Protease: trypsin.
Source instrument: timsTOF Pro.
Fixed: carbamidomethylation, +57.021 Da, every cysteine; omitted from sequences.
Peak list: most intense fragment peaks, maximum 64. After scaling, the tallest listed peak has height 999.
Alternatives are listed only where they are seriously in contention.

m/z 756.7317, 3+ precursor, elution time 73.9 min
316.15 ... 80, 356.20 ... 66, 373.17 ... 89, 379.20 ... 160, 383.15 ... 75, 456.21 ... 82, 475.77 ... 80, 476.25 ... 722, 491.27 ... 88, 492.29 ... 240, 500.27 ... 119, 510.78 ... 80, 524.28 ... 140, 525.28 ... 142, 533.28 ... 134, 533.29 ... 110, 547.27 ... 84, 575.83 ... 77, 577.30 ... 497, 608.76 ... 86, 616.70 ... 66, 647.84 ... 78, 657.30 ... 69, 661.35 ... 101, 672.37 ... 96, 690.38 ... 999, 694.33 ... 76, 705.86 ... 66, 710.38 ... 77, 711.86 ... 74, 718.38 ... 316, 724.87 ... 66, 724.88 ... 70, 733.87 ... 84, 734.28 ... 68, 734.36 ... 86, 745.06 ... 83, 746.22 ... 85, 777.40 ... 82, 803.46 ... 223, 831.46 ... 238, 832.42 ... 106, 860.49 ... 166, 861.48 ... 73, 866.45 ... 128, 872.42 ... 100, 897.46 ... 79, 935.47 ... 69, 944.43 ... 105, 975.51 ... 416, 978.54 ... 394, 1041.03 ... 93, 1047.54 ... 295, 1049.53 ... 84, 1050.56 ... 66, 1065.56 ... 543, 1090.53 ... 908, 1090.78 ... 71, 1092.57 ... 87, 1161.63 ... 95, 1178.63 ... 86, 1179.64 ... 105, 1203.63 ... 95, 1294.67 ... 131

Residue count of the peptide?
21 residues in total.

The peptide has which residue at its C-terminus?
Residue: lysine (K).

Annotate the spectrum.
379.20 y3; 476.25 y4; 577.30 y5; 690.38 y6; 803.46 y7; 860.49 y8; 975.51 y9; 1090.53 y10; 1203.63 y11; 1049.53 y19^2; 492.29 b5; 718.38 b7; 831.46 b8; 978.54 b9; 1065.56 b10; 533.29 b10^2; 1178.63 b11; 672.37 y6-18; 1041.03 y19-17^2; 1047.54 b10-18; 524.28 b10-18^2; 724.87 b14-17^2; 316.15 int(SID); 1179.64 b11+i

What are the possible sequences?
GIALHPELFSIDN[Deamidated]GLLTPTMK
P(correct): 99%

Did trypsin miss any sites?
No, none.